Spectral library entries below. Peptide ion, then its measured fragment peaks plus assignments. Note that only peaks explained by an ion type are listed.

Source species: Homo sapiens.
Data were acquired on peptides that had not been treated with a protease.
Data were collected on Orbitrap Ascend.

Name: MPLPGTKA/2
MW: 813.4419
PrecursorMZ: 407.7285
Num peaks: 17
201.106 6 a2
212.139 6 TK-H2O internal
218.150 6 y2
229.100 2 b2
230.151 6 TK internal
237.140 7 y5^2+
238.118 2 PGT-H2O internal
256.129 6 PGT internal
301.187 3 y3-H2O
319.197 3 y3
342.185 21 b3
376.219 5 y4
384.224 13 PGTK internal
473.272 100 y5
568.349 4 y6-H2O
586.359 14 y6
683.410 40 y7
How sure: 99%

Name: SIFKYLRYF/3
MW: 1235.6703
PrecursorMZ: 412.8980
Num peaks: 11
120.081 16 immonium F
166.086 2 y1
173.129 58 a2
276.171 5 FK internal
433.254 3 YLR internal
436.738 3 y6-NH3^2+
485.252 5 y3
598.335 18 y4
761.399 100 y5
889.491 19 y6
1036.563 17 y7
How sure: 99%

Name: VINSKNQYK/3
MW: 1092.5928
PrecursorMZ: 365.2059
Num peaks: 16
129.102 100 y1-H2O
130.086 23 y1-NH3
136.076 38 immonium Y
147.113 22 y1
185.165 52 a2
202.082 13 NS internal
243.109 15 NQ internal
310.177 19 y2
384.206 35 y6^2+
421.208 23 y3-NH3
432.715 20 y7-NH3^2+
535.252 18 y4-NH3
552.276 50 y4
680.373 19 y5
767.405 66 y6
881.452 76 y7
How sure: 99%